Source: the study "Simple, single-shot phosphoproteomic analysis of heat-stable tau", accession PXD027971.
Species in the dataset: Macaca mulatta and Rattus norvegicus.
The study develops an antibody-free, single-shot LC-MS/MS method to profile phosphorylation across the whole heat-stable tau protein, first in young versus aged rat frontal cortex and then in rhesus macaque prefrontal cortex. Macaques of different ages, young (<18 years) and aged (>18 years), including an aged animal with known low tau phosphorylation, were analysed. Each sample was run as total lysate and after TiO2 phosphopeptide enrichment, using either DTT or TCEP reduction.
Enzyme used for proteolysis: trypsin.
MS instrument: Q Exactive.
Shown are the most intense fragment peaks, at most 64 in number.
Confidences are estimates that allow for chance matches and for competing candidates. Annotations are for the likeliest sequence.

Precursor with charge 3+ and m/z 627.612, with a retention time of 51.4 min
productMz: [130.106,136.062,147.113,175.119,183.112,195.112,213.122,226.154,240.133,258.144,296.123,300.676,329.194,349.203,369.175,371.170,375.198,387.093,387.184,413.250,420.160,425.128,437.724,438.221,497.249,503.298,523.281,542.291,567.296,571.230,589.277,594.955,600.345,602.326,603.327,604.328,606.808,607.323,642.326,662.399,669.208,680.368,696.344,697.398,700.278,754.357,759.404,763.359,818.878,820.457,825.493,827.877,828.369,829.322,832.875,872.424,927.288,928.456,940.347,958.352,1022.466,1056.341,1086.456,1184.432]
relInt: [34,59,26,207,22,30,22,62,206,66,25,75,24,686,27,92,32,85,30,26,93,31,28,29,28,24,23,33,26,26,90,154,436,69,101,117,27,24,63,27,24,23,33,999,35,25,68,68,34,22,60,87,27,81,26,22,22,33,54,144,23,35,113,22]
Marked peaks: 175.119 [y(1)], 195.112 [PP internal], 226.154 [KP internal], 240.133 [b(2)-H2O], 258.144 [b(2)], 300.676 [y(5)^2+], 349.203 [y(6)^2+], 369.175 [b(3)-H2O], 375.198 [y(3)], 387.184 [b(3)], 413.250 [y(7)^2+], 503.298 [y(4)], 542.291 [y(9)^2+], 571.230 [b(5)-H3PO4], 594.955 [precursor-H3PO4^3+], 600.345 [y(5)], 606.808 [y(10)^2+], 669.208 [b(5)], 680.368 [y(6)-NH3], 697.398 [y(6)], 700.278 [b(6)-H3PO4], 763.359 [y(13)-H3PO4^2+], 825.493 [y(7)], 827.877 [y(14)-H3PO4^2+], 829.322 [b(7)-H3PO4], 927.288 [b(7)], 1056.341 [b(8)], 1086.456 [b(9)-H3PO4], 1184.432 [b(9)]
Best hit: KEES[Phospho]DEEEKPPKAER (0.99)
Modifications: phosphorylation on S4
Elemental formula: C74H122N21O34P
Bond coverage: 11 of 14
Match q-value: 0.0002
Neutral mass: 1879.814 Da
Order not shown by the fragments: K1-E2, S4-D5, A13-E14